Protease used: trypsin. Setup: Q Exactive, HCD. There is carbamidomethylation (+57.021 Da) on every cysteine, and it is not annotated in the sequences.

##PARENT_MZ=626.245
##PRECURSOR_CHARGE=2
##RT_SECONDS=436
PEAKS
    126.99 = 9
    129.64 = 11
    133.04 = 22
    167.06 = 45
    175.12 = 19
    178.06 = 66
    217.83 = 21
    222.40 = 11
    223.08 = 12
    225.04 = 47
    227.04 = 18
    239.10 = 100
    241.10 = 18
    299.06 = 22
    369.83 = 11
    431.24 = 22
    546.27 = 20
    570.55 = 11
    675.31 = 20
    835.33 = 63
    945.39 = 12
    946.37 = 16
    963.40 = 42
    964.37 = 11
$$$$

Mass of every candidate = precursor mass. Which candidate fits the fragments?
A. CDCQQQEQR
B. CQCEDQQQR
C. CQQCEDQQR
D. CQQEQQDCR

CQQCEDQQR, listed as C. For the b and y ions, the match counts are 1 for A, 3 for B, 6 for C and 3 for D.

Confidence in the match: 99%
Interpreted peaks: y1 (175.12), y3 (431.24), y4 (546.27), y5 (675.31), y6 (835.33), y7 (963.40), y7-H2O (945.39), y7-NH3 (946.37), a1 (133.04)